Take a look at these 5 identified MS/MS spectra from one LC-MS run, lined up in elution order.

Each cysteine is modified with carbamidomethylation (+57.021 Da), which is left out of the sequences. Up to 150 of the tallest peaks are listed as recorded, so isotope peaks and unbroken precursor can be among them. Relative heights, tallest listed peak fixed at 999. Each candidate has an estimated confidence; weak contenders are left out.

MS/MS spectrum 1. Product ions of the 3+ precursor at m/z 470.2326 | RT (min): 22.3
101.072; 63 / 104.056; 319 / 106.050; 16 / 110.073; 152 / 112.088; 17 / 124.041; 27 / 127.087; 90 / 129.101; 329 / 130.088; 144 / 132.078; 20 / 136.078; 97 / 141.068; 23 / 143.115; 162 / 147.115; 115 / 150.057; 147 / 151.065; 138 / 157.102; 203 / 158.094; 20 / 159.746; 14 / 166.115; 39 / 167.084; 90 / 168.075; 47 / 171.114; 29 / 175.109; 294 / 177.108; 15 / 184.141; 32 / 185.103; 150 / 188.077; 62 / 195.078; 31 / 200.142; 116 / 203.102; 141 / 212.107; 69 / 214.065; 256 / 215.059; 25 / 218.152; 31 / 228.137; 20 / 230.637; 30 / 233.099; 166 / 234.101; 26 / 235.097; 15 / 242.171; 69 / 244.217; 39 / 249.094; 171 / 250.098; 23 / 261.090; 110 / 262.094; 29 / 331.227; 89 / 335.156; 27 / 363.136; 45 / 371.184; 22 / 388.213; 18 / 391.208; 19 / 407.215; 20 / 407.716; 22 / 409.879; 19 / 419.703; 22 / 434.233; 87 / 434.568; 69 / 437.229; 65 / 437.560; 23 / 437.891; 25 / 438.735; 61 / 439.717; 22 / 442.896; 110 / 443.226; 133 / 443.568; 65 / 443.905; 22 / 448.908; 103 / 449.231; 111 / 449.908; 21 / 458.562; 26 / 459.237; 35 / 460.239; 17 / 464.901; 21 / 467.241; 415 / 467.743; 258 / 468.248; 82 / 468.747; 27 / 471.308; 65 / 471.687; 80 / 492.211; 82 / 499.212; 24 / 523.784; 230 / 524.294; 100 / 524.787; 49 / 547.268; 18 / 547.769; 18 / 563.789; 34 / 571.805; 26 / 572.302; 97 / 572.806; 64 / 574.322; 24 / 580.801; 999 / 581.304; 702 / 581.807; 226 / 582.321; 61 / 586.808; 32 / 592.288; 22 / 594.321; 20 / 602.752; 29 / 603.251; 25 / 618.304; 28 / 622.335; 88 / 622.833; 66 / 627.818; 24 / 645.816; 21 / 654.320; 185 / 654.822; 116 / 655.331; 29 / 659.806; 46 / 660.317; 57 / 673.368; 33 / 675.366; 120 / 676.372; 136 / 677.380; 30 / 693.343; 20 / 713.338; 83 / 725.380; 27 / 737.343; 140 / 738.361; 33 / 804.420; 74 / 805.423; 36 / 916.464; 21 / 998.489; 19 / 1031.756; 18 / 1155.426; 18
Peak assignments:
m/z 331.23: y2 +RR
m/z 166.12: y2++
m/z 230.64: y3++ +E
m/z 388.21: y6++ +VSE
m/z 438.74: y7++ +T
m/z 467.24: y8++ +G
m/z 523.78: y9++ +L
m/z 580.80: y10++ +N
m/z 654.32: y11++ +M(ox)
m/z 249.09: b2 +TM(ox)
m/z 363.14: b3 +N
m/z 158.09: y1-NH3
m/z 916.46: y8-NH3
m/z 571.81: y10-H2O++
m/z 572.30: y10-NH3++
m/z 645.82: y11-NH3++
m/z 104.06: immonium M
m/z 112.09: immonium R-NH3
m/z 250.10: b2 isotope
m/z 467.74: y8++ isotope
m/z 468.25: y8++ 2nd isotope
m/z 468.75: y8++ 3rd isotope
m/z 572.81: y10-NH3++ isotope
m/z 581.30: y10++ isotope
m/z 581.81: y10++ 2nd isotope
m/z 654.82: y11++ isotope
Candidates, best first:
1) TM(ox)NLGTVSEERR, almost certain
Cleavages seen: 8 of 11
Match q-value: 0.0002
Measured neutral mass: 1407.676 Da

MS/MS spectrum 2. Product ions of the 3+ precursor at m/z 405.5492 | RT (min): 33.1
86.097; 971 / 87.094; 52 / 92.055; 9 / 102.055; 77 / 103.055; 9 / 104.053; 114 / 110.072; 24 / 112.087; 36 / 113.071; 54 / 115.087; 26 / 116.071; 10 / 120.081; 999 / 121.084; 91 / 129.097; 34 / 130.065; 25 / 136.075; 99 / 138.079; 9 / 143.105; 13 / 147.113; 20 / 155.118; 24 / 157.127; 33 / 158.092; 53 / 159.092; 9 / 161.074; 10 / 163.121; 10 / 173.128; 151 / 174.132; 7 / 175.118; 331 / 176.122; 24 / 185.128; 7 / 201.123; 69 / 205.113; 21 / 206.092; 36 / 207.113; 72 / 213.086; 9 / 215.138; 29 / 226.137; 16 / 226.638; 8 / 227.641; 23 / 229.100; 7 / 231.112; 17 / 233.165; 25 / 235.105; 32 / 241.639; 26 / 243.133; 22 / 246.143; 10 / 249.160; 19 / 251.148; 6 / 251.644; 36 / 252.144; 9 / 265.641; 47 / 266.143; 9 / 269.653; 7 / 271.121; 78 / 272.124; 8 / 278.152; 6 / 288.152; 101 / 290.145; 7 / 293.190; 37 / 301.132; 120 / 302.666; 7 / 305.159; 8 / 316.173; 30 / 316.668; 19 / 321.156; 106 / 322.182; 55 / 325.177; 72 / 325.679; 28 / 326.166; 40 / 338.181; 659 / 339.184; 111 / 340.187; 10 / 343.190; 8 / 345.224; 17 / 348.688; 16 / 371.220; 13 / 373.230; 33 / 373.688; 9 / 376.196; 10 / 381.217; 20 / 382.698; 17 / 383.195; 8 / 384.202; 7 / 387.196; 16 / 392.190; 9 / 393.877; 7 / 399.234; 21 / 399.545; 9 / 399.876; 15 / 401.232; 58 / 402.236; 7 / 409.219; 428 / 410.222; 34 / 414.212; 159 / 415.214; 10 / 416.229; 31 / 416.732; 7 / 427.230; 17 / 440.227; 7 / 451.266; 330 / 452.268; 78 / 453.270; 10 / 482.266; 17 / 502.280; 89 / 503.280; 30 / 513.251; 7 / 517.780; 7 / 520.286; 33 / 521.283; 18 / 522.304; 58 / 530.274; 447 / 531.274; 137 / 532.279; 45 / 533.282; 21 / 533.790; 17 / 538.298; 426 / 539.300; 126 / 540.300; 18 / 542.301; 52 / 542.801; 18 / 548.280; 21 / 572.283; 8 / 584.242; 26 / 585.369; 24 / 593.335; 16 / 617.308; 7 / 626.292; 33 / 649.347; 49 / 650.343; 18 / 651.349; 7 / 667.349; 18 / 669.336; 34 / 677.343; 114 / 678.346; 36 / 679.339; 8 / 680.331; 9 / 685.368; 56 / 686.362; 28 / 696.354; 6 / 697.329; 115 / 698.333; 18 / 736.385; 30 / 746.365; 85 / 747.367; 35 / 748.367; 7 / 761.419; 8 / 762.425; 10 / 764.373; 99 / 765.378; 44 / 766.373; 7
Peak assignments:
m/z 175.12: y1 +R
m/z 338.18: y2 +Y
m/z 451.27: y3 +I
m/z 226.14: y3++
m/z 538.30: y4 +S
m/z 269.65: y4++
m/z 685.37: y5 +F
m/z 343.19: y5++
m/z 542.30: y8++ +RLE
m/z 288.15: b2 +MR
m/z 401.23: b3 +L
m/z 201.12: b3++
m/z 530.27: b4 +E
m/z 265.64: b4++
m/z 677.34: b5 +F
m/z 764.37: b6 +S
m/z 158.09: y1-NH3
m/z 321.16: y2-NH3
m/z 520.29: y4-H2O
m/z 667.35: y5-H2O
m/z 271.12: b2-NH3
m/z 513.25: b4-NH3
m/z 746.37: b6-H2O
m/z 373.69: b6-H2O++
m/z 502.28: a4
m/z 649.35: a5
m/z 736.39: a6
m/z 399.55: parent-H2O+++
m/z 399.88: parent-NH3+++
m/z 215.14: internal LE-CO
m/z 243.13: internal LE
m/z 399.23: internal RLE
m/z 86.10: immonium L/I
m/z 102.06: immonium E
m/z 104.05: immonium M
m/z 112.09: immonium R-NH3
m/z 120.08: immonium F
m/z 136.08: immonium Y
m/z 121.08: immonium F isotope
m/z 176.12: y1 isotope
m/z 226.64: y3++ isotope
m/z 266.14: b4++ isotope
m/z 272.12: b2-NH3 isotope
m/z 339.18: y2 isotope
m/z 340.19: y2 2nd isotope
m/z 402.24: b3 isotope
m/z 452.27: y3 isotope
m/z 453.27: y3 2nd isotope
m/z 503.28: a4 isotope
m/z 531.27: b4 isotope
m/z 532.28: b4 2nd isotope
m/z 533.28: b4 3rd isotope
m/z 539.30: y4 isotope
m/z 540.30: y4 2nd isotope
m/z 542.80: y8++ isotope
m/z 678.35: b5 isotope
m/z 747.37: b6-H2O isotope
m/z 748.37: b6-H2O 2nd isotope
m/z 765.38: b6 isotope
Candidates, best first:
1) MRLEFSIYR, almost certain
Cleavages seen: 8 of 8
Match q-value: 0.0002
Measured neutral mass: 1213.626 Da

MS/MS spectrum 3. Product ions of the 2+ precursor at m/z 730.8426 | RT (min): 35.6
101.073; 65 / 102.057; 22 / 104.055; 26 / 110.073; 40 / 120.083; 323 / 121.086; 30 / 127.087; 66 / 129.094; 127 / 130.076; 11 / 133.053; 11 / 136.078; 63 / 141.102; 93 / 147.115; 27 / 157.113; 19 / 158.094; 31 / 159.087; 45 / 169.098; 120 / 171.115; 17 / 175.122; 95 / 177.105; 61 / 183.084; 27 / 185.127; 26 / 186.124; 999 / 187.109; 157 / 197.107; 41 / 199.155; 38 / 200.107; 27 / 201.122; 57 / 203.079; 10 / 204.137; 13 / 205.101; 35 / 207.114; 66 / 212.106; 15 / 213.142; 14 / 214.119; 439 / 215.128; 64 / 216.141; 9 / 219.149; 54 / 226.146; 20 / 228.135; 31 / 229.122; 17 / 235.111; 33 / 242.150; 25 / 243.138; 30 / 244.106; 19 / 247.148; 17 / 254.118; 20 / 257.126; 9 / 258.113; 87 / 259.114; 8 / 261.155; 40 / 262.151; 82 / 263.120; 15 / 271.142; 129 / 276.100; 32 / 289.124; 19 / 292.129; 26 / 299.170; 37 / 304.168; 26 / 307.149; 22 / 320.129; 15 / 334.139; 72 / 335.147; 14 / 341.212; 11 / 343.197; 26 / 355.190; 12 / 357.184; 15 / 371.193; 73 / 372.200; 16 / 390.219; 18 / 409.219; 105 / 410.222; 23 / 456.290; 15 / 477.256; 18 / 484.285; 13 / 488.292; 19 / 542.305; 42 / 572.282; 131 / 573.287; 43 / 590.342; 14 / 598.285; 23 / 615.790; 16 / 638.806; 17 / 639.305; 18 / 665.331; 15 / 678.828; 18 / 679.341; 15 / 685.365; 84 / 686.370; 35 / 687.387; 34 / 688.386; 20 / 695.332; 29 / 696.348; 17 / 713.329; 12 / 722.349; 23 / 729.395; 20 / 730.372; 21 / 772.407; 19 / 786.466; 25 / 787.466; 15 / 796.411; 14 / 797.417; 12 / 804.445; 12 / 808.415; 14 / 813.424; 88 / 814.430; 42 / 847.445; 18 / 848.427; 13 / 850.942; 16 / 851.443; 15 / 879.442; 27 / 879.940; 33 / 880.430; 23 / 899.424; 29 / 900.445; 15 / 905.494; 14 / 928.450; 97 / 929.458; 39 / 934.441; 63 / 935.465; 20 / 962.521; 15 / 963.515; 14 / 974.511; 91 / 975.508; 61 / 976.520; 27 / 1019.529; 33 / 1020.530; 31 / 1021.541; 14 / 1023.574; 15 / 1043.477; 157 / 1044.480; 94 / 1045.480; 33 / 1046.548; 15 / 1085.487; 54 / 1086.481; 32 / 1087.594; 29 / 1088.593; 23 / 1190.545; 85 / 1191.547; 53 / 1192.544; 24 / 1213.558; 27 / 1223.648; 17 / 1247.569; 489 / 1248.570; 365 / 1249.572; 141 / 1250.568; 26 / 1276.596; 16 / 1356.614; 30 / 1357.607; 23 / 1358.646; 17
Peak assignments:
m/z 175.12: y1 +R
m/z 262.15: y2 +S
m/z 409.22: y3 +F
m/z 572.28: y4 +Y
m/z 685.37: y5 +L
m/z 813.42: y6 +Q
m/z 928.45: y7 +D
m/z 1043.48: y8 +D
m/z 1190.55: y9 +F
m/z 1247.57: y10 +G
m/z 214.12: b2 +NV
m/z 271.14: b3 +G
m/z 158.09: y1-NH3
m/z 186.12: a2
m/z 242.15: internal QL
m/z 120.08: immonium F
m/z 136.08: immonium Y
m/z 121.09: immonium F isotope
m/z 410.22: y3 isotope
m/z 573.29: y4 isotope
m/z 686.37: y5 isotope
m/z 814.43: y6 isotope
m/z 929.46: y7 isotope
m/z 1044.48: y8 isotope
m/z 1045.48: y8 2nd isotope
m/z 1191.55: y9 isotope
m/z 1192.54: y9 2nd isotope
m/z 1248.57: y10 isotope
m/z 1249.57: y10 2nd isotope
m/z 1250.57: y10 3rd isotope
Candidates, best first:
1) NVGFDDQLYFSR, almost certain
Cleavages seen: 10 of 11
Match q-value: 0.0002
Measured neutral mass: 1459.671 Da
Probable co-eluting peptide: AGELIGMVAQQVGGK, 2+, precursor 729.39. Ions: y3 261.16, b4 371.19, y10 974.51, y11 1087.59

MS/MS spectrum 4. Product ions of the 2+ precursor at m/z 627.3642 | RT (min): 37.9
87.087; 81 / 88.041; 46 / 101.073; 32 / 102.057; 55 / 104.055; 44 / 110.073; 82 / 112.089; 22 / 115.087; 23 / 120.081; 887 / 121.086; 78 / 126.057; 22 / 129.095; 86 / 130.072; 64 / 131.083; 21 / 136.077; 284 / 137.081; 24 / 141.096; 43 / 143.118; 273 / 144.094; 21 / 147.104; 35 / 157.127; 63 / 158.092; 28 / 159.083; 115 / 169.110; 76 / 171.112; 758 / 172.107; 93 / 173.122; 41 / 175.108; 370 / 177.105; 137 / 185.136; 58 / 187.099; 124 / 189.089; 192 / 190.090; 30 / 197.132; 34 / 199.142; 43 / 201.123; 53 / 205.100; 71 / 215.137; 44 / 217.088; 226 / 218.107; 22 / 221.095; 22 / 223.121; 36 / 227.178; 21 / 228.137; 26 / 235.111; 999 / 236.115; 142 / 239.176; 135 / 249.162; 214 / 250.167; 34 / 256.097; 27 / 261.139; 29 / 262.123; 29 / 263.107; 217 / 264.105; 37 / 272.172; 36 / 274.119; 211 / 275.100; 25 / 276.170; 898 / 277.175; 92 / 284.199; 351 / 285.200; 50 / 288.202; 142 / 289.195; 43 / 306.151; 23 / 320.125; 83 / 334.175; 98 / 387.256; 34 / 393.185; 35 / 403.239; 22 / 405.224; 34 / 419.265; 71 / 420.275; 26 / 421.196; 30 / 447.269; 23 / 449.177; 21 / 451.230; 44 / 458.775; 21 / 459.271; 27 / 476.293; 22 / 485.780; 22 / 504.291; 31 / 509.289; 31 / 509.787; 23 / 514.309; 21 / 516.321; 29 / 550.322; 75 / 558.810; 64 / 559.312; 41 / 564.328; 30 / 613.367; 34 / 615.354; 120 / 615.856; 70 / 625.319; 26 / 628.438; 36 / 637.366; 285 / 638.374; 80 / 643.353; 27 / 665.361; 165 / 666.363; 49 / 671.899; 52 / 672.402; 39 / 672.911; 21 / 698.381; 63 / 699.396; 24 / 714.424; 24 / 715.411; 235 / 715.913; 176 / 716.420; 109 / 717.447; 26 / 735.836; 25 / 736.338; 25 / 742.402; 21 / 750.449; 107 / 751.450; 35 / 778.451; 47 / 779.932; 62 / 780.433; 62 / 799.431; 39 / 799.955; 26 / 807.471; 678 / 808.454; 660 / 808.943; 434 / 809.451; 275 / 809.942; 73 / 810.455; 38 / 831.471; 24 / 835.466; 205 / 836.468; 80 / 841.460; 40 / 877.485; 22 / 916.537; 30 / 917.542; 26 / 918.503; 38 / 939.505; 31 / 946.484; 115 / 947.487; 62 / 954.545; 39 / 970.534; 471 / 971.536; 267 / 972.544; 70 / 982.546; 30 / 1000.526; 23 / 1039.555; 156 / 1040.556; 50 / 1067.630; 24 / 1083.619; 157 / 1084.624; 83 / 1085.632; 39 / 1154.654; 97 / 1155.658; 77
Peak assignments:
m/z 637.37: y5
m/z 750.45: y6 +I
m/z 807.47: y7 +G
m/z 970.53: y8 +Y
m/z 1083.62: y9 +L
m/z 1154.65: y10 +A
m/z 171.11: b2 +VA
m/z 284.20: b3 +L
m/z 158.09: y1-NH3
m/z 143.12: a2
m/z 334.18: internal LYG
m/z 136.08: immonium Y
m/z 137.08: immonium Y isotope
m/z 285.20: b3 isotope
m/z 638.37: y5 isotope
m/z 751.45: y6 isotope
m/z 971.54: y8 isotope
m/z 972.54: y8 2nd isotope
m/z 1084.62: y9 isotope
m/z 1085.63: y9 2nd isotope
m/z 1155.66: y10 isotope
Candidates, best first:
1) VALYGISYLVR, almost certain
Cleavages seen: 6 of 10
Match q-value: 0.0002
Measured neutral mass: 1252.714 Da
Probable co-eluting peptide: SEGFGITLFER, 2+, precursor 628.32. Ions: y3 451.23, y5 665.36, y7 835.47, y9 1039.56

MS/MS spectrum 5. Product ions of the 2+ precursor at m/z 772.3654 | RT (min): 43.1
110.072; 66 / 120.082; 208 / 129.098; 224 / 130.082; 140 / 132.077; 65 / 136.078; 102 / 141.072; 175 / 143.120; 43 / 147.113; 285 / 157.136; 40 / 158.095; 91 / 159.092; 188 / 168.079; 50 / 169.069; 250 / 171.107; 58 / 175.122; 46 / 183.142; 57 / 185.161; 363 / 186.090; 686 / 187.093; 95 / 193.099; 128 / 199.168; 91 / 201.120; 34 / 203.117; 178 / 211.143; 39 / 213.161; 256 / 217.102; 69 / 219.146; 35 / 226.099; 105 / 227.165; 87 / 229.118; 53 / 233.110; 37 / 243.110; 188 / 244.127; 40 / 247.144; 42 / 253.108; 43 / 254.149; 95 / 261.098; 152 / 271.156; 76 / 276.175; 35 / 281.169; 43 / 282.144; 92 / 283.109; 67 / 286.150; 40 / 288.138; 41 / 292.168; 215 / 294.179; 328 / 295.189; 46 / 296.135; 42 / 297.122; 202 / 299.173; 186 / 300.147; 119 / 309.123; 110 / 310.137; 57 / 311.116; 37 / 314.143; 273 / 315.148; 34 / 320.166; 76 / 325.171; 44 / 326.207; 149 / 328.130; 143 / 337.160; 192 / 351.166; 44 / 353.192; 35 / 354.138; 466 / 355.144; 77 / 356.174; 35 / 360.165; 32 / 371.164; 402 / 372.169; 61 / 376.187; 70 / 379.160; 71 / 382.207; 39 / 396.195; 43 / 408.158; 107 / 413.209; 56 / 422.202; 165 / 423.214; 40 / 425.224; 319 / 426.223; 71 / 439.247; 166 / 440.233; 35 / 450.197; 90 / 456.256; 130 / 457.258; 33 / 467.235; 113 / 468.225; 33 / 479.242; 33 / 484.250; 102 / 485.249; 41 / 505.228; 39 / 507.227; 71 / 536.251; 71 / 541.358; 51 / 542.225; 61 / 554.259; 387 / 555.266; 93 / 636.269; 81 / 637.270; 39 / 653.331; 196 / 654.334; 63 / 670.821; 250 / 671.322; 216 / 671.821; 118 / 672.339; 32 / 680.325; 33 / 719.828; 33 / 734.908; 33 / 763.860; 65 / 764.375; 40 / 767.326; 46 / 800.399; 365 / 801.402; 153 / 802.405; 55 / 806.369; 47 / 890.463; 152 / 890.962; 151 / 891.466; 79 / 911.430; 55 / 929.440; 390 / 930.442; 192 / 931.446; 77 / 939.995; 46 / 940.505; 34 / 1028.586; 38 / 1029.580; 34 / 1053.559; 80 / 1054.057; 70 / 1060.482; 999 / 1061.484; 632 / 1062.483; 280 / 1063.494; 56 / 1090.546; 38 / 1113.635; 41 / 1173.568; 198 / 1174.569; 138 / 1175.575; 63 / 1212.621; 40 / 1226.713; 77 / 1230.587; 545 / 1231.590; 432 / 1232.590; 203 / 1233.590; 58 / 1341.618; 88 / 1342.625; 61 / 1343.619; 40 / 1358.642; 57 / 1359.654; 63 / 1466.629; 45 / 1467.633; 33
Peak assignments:
m/z 147.11: y1 +K
m/z 294.18: y2 +F
m/z 425.22: y3 +M
m/z 554.26: y4 +E
m/z 653.33: y5 +V
m/z 800.40: y6 +F
m/z 929.44: y7 +E
m/z 1060.48: y8 +M
m/z 1173.57: y9 +I
m/z 1230.59: y10 +G
m/z 1358.64: y11 +Q
m/z 186.09: b2 +AN
m/z 314.14: b3 +Q
m/z 371.16: b4 +G
m/z 484.25: b5 +I
m/z 536.25: y4-H2O
m/z 911.43: y7-H2O
m/z 1341.62: y11-NH3
m/z 670.82: y11-H2O++
m/z 168.08: b2-H2O
m/z 296.14: b3-H2O
m/z 297.12: b3-NH3
m/z 354.14: b4-NH3
m/z 158.10: a2
m/z 286.15: a3
m/z 456.26: a5
m/z 763.86: parent-NH3++
m/z 229.12: internal VE
m/z 243.11: internal NQ
m/z 247.14: internal FV
m/z 299.17: internal QGI
m/z 376.19: internal EFV
m/z 408.16: internal MEF
m/z 505.23: internal EFVE
m/z 507.23: internal MEFV
m/z 120.08: immonium F
m/z 187.09: b2 isotope
m/z 315.15: b3 isotope
m/z 355.14: b4-NH3 isotope
m/z 372.17: b4 isotope
m/z 426.22: y3 isotope
m/z 457.26: a5 isotope
m/z 485.25: b5 isotope
m/z 555.27: y4 isotope
m/z 654.33: y5 isotope
m/z 671.32: y11-H2O++ isotope
m/z 671.82: y11-H2O++ 2nd isotope
m/z 801.40: y6 isotope
m/z 802.41: y6 2nd isotope
m/z 930.44: y7 isotope
m/z 931.45: y7 2nd isotope
m/z 1061.48: y8 isotope
m/z 1062.48: y8 2nd isotope
m/z 1063.49: y8 3rd isotope
m/z 1174.57: y9 isotope
m/z 1175.58: y9 2nd isotope
m/z 1231.59: y10 isotope
m/z 1232.59: y10 2nd isotope
m/z 1233.59: y10 3rd isotope
m/z 1342.63: y11-NH3 isotope
m/z 1343.62: y11-NH3 2nd isotope
m/z 1359.65: y11 isotope
Candidates, best first:
1) ANQGIMEFVEMFK, almost certain
Cleavages seen: 11 of 12
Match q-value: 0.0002
Measured neutral mass: 1542.716 Da

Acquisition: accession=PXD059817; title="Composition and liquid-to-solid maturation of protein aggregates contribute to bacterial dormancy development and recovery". Taxon: Escherichia coli. Sample details: material: cells; extract: insoluble protein aggregates (detergent-washed pellet). Enzymatic digestion was performed using trypsin. Spectra from Q Exactive HF.